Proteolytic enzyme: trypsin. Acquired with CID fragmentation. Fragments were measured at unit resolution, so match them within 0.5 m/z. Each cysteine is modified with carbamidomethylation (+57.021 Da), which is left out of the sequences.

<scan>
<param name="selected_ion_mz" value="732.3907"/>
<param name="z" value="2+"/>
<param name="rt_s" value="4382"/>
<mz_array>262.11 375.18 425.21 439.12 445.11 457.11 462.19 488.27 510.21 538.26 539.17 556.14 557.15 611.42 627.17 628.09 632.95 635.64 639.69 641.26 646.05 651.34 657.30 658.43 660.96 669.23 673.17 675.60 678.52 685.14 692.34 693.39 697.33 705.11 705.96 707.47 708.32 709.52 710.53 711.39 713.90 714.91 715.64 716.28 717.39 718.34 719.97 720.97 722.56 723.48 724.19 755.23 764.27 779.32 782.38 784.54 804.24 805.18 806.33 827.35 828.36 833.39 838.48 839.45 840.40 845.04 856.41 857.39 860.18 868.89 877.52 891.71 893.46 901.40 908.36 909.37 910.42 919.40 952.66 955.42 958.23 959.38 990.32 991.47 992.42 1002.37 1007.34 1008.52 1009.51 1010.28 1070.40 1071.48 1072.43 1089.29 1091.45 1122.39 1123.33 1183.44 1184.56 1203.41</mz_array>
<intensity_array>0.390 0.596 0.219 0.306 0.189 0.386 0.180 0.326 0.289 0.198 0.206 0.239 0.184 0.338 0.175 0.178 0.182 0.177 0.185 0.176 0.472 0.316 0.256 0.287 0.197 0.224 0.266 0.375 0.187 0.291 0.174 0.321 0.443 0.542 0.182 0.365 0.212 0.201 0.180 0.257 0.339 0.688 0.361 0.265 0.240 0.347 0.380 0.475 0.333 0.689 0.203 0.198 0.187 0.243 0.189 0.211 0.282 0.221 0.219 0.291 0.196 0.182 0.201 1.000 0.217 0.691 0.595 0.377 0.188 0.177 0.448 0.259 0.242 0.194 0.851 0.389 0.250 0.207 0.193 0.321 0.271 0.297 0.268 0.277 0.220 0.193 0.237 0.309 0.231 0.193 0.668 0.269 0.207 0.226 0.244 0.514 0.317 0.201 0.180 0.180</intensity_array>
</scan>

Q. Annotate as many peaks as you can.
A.
mz,ion
262.11,y2
375.18,y3
488.27,y4
651.34,y5
779.32,y6
908.36,y7
1007.34,y8
1122.39,y9
611.42,y10(2+)
457.11,b4
556.14,b5
439.12,b4-18
538.26,b5-18
959.38,b8-17
723.48,precursor-18(2+)
909.37,y7+i
1123.33,y9+i

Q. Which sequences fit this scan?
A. ELVDVEQYLLSR
Confidence: 99%

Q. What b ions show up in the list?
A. b4 and b5.

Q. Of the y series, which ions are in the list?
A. y2, y3, y4, y5, y6, y7, y8, y9 and y10.

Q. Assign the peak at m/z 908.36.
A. The peak at m/z 908.36 is y7: the last 7 residues (EQYLLSR), charge 1+.